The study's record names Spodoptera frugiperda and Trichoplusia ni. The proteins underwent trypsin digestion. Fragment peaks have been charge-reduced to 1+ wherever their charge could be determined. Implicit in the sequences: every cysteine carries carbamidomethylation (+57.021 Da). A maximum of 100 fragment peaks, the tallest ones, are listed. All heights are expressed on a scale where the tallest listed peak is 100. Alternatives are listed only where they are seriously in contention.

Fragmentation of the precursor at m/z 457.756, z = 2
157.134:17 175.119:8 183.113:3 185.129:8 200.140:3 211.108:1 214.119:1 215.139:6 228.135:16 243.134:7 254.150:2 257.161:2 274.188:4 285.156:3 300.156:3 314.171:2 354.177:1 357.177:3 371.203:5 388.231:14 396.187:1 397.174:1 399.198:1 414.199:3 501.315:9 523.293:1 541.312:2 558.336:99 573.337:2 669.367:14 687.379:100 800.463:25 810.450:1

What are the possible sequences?
[Carbamyl]-ALEGINVR (0.85)

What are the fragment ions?
y1 175.119, a2 200.140, internal NV 214.119, internal LE-CO 215.139, b2 228.135, internal LE 243.134, y2-NH3 257.161, y2 274.188, internal GIN 285.156, internal LEG 300.156, b3 357.177, y3-NH3 371.203, y3 388.231, b4-H2O 396.187, b4 414.199, y4 501.315, y5-NH3 541.312, y5 558.336, y6-H2O 669.367, y6 687.379, y7 800.463

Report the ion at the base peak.
The signal at m/z 687.379 is annotated y6: the last 6 residues (EGINVR), charge 1+.

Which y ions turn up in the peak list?
y1, y2, y3, y4, y5, y6 and y7.

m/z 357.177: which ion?
You are looking at b3 at m/z 357.177, which corresponds to the first 3 residues (ALE), charge 1+.

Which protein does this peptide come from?
Large ribosomal subunit protein P1 (LOC118262991, Q8WQJ1, Spodoptera frugiperda), residues 50 to 57; the same sequence is also encoded elsewhere (other genes: 1).